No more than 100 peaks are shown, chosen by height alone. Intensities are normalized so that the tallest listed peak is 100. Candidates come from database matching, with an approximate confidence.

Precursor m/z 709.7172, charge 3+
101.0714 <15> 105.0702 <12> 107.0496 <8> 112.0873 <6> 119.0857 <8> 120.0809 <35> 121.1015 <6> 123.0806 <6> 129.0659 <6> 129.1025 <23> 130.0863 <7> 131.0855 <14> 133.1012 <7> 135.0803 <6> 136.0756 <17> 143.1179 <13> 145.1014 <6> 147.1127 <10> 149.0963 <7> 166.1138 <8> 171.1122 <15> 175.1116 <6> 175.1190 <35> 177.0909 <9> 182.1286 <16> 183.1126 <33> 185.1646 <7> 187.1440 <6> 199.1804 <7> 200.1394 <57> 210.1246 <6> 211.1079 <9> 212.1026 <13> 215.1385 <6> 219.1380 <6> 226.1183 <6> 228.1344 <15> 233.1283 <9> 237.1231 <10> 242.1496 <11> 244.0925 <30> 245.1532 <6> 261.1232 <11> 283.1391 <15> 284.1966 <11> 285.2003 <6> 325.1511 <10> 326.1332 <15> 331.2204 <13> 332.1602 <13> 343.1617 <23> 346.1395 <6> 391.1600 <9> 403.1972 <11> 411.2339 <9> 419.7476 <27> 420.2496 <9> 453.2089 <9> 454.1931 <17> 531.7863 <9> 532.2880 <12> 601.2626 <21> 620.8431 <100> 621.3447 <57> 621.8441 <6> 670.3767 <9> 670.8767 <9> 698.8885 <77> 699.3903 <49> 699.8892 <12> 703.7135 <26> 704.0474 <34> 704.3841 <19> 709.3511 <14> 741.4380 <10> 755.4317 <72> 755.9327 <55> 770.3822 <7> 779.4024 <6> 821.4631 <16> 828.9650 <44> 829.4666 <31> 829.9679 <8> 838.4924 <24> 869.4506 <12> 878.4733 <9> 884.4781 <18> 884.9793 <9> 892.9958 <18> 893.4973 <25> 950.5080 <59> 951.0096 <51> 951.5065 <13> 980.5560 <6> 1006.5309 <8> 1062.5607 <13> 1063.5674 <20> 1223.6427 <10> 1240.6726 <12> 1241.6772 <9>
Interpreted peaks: 175.1190 -> y_1; 331.2204 -> y_2; 166.1138 -> y_2^2; 741.4380 -> y_6; 838.4924 -> y_7; 419.7476 -> y_7^2; 980.5560 -> y_9; 1240.6726 -> y_11; 620.8431 -> y_11^2; 670.3767 -> y_12^2; 698.8885 -> y_13^2; 755.4317 -> y_14^2; 828.9650 -> y_15^2; 892.9958 -> y_16^2; 950.5080 -> y_17^2; 228.1344 -> b_2; 343.1617 -> b_3; 821.4631 -> y_7-17; 411.2339 -> y_7-17^2; 1223.6427 -> y_11-17; 884.4781 -> y_16-17^2; 210.1246 -> b_2-18; 211.1079 -> b_2-17; 325.1511 -> b_3-18; 326.1332 -> b_3-17; 453.2089 -> b_4-18; 454.1931 -> b_4-17; 601.2626 -> b_5-17; 770.3822 -> b_7-18; 869.4506 -> b_8-18; 101.0714 -> a_1; 200.1394 -> a_2; 703.7135 -> precursor-18^3; 143.1179 -> int(LG-28); 171.1122 -> int(LG); 233.1283 -> int(PY-28); 244.0925 -> int(DQ); 261.1232 -> int(PY); 332.1602 -> int(PYA); 391.1600 -> int(DQF); 403.1972 -> int(PYAA); 112.0873 -> imm R-17; 120.0809 -> imm F; 136.0756 -> imm Y; 420.2496 -> y_7^2 13C; 621.3447 -> y_11^2 13C; 621.8441 -> y_11^2 13C2; 670.8767 -> y_12^2 13C; 699.3903 -> y_13^2 13C; 699.8892 -> y_13^2 13C2; 704.0474 -> precursor-18^3 13C; 704.3841 -> precursor-18^3 13C2; 755.9327 -> y_14^2 13C; 829.4666 -> y_15^2 13C; 829.9679 -> y_15^2 13C2; 884.9793 -> y_16-17^2 13C; 893.4973 -> y_16^2 13C; 951.0096 -> y_17^2 13C; 951.5065 -> y_17^2 13C2; 1241.6772 -> y_11 13C
Assignment: QVDQFLGVPYAAPPLAERR [99%]
PTMs: none
Molecular formula: C97H151N27O27
Calculated monoisotopic mass: 2126.1273 Da
Error: +1.2 ppm
Intensity explained: 78%
Cleavages seen: 12 of 18
Species: Homo sapiens

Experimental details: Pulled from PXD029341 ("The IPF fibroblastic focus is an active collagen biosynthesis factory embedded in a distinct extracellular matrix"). The analysed material came from Homo sapiens. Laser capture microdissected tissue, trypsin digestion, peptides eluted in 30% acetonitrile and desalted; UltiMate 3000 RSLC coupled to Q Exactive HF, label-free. Sample conditions: material: lung tissue, laser capture microdissected; clinical group: non-fibrotic control. Protease used: trypsin. Fragmentation by HCD; spectra measured on Q Exactive HF.